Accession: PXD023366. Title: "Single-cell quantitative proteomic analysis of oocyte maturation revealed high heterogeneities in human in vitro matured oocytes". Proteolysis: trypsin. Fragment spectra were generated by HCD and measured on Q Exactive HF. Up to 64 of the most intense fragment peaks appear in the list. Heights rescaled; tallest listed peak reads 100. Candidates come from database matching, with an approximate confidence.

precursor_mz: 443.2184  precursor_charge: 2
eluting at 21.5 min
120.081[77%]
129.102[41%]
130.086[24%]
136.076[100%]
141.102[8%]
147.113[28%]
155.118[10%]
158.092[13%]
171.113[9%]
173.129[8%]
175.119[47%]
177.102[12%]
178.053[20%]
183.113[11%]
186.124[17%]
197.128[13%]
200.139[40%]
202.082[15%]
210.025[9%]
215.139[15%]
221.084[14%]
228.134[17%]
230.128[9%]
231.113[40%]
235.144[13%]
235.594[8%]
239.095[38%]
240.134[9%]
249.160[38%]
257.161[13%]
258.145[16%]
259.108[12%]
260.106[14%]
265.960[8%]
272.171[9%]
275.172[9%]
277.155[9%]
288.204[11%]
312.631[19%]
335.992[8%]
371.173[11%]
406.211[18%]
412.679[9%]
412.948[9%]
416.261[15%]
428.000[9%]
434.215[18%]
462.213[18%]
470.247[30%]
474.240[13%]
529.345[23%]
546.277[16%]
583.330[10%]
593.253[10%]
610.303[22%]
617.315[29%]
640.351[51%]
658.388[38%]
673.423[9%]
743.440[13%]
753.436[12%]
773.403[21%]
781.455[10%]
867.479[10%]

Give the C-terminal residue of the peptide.
K = lysine.

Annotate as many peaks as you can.
120.08 immonium F; 129.10 y1-H2O; 130.09 y1-NH3; 147.11 y1; 257.16 y2-H2O; 258.15 y2-NH3; 259.11 b2-NH3; 275.17 y2; 406.21 y3; 434.22 precursor-H2O²⁺; 462.21 b4-H2O; 593.25 b5-H2O; 610.30 y5

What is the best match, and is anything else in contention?
1) QFGFMQK: 0.98

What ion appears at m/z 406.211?
The ion y3 gives the peak at m/z 406.211; it corresponds to the last 3 residues (MQK), charge 1+.

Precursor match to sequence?
The computed m/z is 443.2180; the error is therefore +0.9 ppm.